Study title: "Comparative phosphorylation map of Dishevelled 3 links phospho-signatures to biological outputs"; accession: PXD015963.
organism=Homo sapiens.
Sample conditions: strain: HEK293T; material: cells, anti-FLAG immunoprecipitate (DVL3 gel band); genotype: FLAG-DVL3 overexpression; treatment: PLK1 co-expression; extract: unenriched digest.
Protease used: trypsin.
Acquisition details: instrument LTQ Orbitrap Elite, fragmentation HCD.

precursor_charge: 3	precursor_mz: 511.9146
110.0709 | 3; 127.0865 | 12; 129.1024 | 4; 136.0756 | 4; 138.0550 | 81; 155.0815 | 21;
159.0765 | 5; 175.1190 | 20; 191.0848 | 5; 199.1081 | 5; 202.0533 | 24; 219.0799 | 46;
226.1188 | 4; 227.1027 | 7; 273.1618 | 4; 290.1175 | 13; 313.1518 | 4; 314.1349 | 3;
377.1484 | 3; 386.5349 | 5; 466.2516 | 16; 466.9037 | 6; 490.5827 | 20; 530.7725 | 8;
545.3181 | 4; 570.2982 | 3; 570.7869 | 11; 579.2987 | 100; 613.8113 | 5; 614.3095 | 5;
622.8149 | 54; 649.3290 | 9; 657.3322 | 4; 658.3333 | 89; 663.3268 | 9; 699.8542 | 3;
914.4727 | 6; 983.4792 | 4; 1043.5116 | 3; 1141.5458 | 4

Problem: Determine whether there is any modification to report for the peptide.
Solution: Yes, record oxidation on M2.

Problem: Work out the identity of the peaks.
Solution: b2-CH4SO = 155.08, internal-AS = 159.08, y1 = 175.12, a2 = 191.08, internal-PE-CO = 199.11, b2 = 219.08, b3-CH4SO = 226.12, internal-PE = 227.10, y4++ = 273.16, b3 = 290.12, b4-CH4SO = 313.15, internal-SPE = 314.13, b4 = 377.15, y8++ = 466.25, prec-CH4SO+++ = 490.58, y9++ = 530.77, y4 = 545.32, y10-H2O++ = 570.30, y10-NH3++ = 570.79, y10++ = 579.30, y11-H2O++ = 613.81, y11-H2O++ 13C = 614.31, y11++ = 622.81, y12-H2O++ = 649.33, y5-NH3 = 657.33, y12++ = 658.33, y8-NH3 = 914.47, y9-NH3 = 1043.51

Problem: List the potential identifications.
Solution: AM(ox)ASPESGLEVRDR
Chance of being right: 99%

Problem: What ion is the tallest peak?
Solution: m/z 579.2987 is labelled y10++, which refers to the last 10 residues (PESGLEVRDR), charge 2+.

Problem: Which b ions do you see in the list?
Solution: b2, b3 and b4.

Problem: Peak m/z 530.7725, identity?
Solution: The ion at m/z 530.7725 is y9++, corresponding to the last 9 residues (ESGLEVRDR), charge 2+.